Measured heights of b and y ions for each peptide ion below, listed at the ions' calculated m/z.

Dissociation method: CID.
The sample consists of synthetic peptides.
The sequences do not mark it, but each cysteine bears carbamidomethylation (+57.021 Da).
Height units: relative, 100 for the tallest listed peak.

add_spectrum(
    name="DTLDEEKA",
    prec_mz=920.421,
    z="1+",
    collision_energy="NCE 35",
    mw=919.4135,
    MZ=[330.166, 347.193, 445.193, 476.235, 574.235, 591.262, 703.278, 704.346, 805.394, 831.373],
    relInt=[6.0, 13.0, 10.0, 23.0, 30.0, 19.0, 66.0, 18.0, 100.0, 7.0],
    assignment=["b_3", "y_3", "b_4", "y_4", "b_5", "y_5", "b_6", "y_6", "y_7", "b_7"]
)

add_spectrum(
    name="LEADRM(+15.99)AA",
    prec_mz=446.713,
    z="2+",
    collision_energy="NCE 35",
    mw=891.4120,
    MZ=[161.092, 243.134, 314.171, 325.650, 366.671, 390.171, 402.189, 429.198, 464.229, 579.255, 585.299, 650.293, 732.334, 779.335],
    relInt=[1.0, 46.0, 5.0, 2.0, 4.0, 3.0, 40.0, 12.0, 5.0, 10.0, 1.0, 100.0, 4.0, 6.0],
    assignment=["y_2", "b_2", "b_3", "y_6^2+", "b_6^2+", "y_7^2+", "b_7^2+", "b_4", "y_4", "y_5", "b_5", "y_6", "b_6", "y_7"]
)

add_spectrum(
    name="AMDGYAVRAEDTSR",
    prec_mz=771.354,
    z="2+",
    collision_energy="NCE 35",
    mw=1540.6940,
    MZ=[363.199, 478.226, 607.268, 612.802, 670.315, 678.305, 735.836, 864.403, 1064.483, 1179.510, 1367.590],
    relInt=[28.0, 5.0, 2.0, 100.0, 4.0, 6.0, 1.0, 3.0, 7.0, 42.0, 2.0],
    assignment=["y_3", "y_4", "y_5", "y_11^2+", "y_12^2+", "y_6", "y_13^2+", "b_8", "b_10", "b_11", "b_13"]
)

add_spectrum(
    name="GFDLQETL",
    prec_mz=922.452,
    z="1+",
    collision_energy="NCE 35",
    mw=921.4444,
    MZ=[320.124, 433.208, 490.251, 561.267, 603.335, 690.309, 718.362, 791.357],
    relInt=[10.0, 10.0, 11.0, 22.0, 4.0, 74.0, 4.0, 100.0],
    assignment=["b_3", "b_4", "y_4", "b_5", "y_5", "b_6", "y_6", "b_7"]
)

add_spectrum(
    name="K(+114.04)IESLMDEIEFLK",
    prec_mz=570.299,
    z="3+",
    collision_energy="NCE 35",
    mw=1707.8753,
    MZ=[260.197, 286.656, 325.200, 343.198, 356.229, 389.721, 407.265, 408.718, 447.234, 466.231, 485.272, 512.755, 530.753, 536.308, 587.295, 612.813, 649.392, 651.816, 677.334, 685.388, 725.350, 733.876, 778.435, 781.892, 816.428, 893.461, 931.455, 1024.502, 1060.498, 1302.625],
    relInt=[11.0, 2.0, 6.0, 4.0, 11.0, 7.0, 37.0, 33.0, 50.0, 41.0, 10.0, 51.0, 58.0, 93.0, 28.0, 4.0, 83.0, 27.0, 9.0, 100.0, 31.0, 2.0, 28.0, 47.0, 50.0, 76.0, 10.0, 10.0, 13.0, 1.0],
    assignment=["y_2", "b_4^2+", "y_5^2+", "b_5^2+", "b_2", "y_6^2+", "y_3", "b_6^2+", "y_7^2+", "b_7^2+", "b_3", "y_8^2+", "b_8^2+", "y_4", "b_9^2+", "y_10^2+", "y_5", "b_10^2+", "y_11^2+", "b_5", "b_11^2+", "y_12^2+", "y_6", "b_12^2+", "b_6", "y_7", "b_7", "y_8", "b_8", "b_10"]
)

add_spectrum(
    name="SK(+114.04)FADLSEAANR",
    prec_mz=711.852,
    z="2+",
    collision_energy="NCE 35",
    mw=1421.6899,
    MZ=[289.162, 330.177, 360.199, 431.236, 432.217, 477.246, 532.256, 547.267, 548.283, 560.279, 567.775, 624.796, 647.311, 663.310, 668.336, 760.395, 776.394, 863.426, 875.422, 946.459, 992.468, 1063.505, 1093.527, 1134.543, 1248.585],
    relInt=[6.0, 24.0, 11.0, 23.0, 3.0, 30.0, 1.0, 2.0, 19.0, 20.0, 1.0, 2.0, 56.0, 21.0, 5.0, 37.0, 24.0, 11.0, 41.0, 56.0, 12.0, 9.0, 100.0, 9.0, 3.0],
    assignment=["y_2", "b_2", "y_3", "y_4", "b_7^2+", "b_3", "b_9^2+", "y_10^2+", "b_4", "y_5", "b_10^2+", "b_11^2+", "y_6", "b_5", "y_11^2+", "y_7", "b_6", "b_7", "y_8", "y_9", "b_8", "b_9", "y_10", "b_10", "b_11"]
)

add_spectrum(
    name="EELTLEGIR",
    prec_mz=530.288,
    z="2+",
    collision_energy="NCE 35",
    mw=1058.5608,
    MZ=[175.119, 259.092, 288.203, 345.224, 372.177, 401.245, 473.224, 474.267, 586.308, 587.351, 688.399, 715.351, 772.372, 801.483, 885.456],
    relInt=[17.0, 7.0, 10.0, 98.0, 4.0, 22.0, 9.0, 100.0, 5.0, 72.0, 46.0, 5.0, 1.0, 17.0, 3.0],
    assignment=["y_1", "b_2", "y_2", "y_3", "b_3", "y_7^2+", "b_4", "y_4", "b_5", "y_5", "y_6", "b_6", "b_7", "y_7", "b_8"]
)

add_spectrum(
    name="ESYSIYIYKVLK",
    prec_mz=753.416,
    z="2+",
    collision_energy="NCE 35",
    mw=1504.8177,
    MZ=[260.197, 359.265, 380.145, 382.257, 463.789, 467.177, 487.360, 520.331, 563.847, 574.287, 580.261, 623.821, 645.379, 650.424, 680.363, 688.895, 743.325, 763.508, 856.409, 926.571, 1019.472, 1039.655, 1126.687, 1147.567, 1246.635, 1289.750, 1359.719, 1376.782],
    relInt=[5.0, 8.0, 2.0, 2.0, 3.0, 2.0, 11.0, 2.0, 7.0, 3.0, 5.0, 3.0, 21.0, 31.0, 6.0, 23.0, 1.0, 26.0, 3.0, 100.0, 2.0, 16.0, 22.0, 1.0, 11.0, 5.0, 11.0, 1.0],
    assignment=["y_2", "y_3", "b_3", "y_6^2+", "y_7^2+", "b_4", "y_4", "y_8^2+", "y_9^2+", "b_9^2+", "b_5", "b_10^2+", "y_10^2+", "y_5", "b_11^2+", "y_11^2+", "b_6", "y_6", "b_7", "y_7", "b_8", "y_8", "y_9", "b_9", "b_10", "y_10", "b_11", "y_11"]
)

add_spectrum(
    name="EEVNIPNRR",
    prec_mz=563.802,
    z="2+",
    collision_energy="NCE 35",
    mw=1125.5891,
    MZ=[175.119, 259.092, 271.662, 328.204, 358.161, 385.225, 434.759, 472.204, 499.281, 542.316, 585.288, 655.400, 769.443, 952.485],
    relInt=[6.4, 6.4, 6.4, 6.4, 1.3, 6.4, 100.0, 6.4, 56.4, 29.5, 5.1, 2.6, 2.6, 7.7],
    assignment=["y_1", "b_2", "y_4^2+", "y_5^2+", "b_3", "y_6^2+", "y_7^2+", "b_4", "y_8^2+", "y_4", "b_5", "y_5", "y_6", "b_8"]
)